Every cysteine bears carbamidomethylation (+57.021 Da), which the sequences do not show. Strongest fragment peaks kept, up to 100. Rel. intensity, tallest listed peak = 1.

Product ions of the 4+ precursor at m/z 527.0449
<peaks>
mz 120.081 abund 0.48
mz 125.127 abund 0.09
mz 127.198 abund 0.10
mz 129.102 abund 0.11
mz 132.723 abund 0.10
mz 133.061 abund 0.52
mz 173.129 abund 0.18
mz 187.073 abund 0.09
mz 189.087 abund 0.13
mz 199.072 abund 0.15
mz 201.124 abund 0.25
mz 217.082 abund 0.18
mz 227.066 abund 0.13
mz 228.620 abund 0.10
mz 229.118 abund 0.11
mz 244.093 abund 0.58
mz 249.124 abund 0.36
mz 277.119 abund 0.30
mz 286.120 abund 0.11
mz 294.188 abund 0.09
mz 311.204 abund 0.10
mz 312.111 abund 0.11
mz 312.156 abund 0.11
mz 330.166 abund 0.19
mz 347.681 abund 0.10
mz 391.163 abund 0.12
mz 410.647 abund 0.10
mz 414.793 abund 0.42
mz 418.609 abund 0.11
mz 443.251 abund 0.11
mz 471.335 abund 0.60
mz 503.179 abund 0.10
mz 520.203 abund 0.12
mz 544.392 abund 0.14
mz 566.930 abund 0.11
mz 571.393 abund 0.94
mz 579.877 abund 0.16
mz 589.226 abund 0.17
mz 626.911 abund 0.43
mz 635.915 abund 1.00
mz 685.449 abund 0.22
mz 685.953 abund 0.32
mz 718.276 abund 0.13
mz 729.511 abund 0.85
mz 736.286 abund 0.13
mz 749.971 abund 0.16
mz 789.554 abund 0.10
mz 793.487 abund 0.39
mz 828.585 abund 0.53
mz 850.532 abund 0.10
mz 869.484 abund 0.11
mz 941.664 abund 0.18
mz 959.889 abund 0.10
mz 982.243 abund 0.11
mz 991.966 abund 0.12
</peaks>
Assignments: y(4) 544.392; y(6) 729.511; y(7) 828.585; y(7) 2+ 414.793; y(8) 941.664; y(8) 2+ 471.335; y(10) 2+ 571.393; y(11) 2+ 635.915; y(12) 2+ 685.449; y(13) 2+ 749.971; y(14) 2+ 793.487; b(2) 244.093; b(3) 391.163; b(4) 520.203; b(6) 736.286; y(11)-H2O 2+ 626.911; b(2)-NH3 227.066; b(4)-NH3 503.179; b(5)-H2O 589.226; b(6)-H2O 718.276; int. SL-CO 173.129; int. ES-CO 189.087; int. ES-H2O 199.072; int. SL 201.124; int. ES 217.082; int. EV 229.118; int. FE-CO 249.124; int. FE 277.119; int. ESL-H2O 312.156; int. ESL 330.166; int. ESLL 443.251; immonium F 120.081; y(12) 2+ 13C 685.953
Peptide call: DQFESEVESLLVGKKKRL (very strong)
Mods: none
Formula: C93H157N25O30
Monoisotopic mass: 2104.1528 Da
Error: -1.1 ppm
Explained intensity: 79%
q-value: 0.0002
Observed mass: 2104.150 Da

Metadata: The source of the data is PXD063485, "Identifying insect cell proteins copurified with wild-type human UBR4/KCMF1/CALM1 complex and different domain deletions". Organism of origin: Trichoplusia ni. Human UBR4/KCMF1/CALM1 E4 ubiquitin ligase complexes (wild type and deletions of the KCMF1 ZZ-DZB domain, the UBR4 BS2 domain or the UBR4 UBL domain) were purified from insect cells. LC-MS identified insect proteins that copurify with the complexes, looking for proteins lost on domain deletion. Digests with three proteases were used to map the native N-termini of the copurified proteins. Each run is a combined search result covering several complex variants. Peptides were generated by digestion with Asp-N. The mass spectrometer used was Orbitrap Exploris 480, with HCD as the fragmentation method.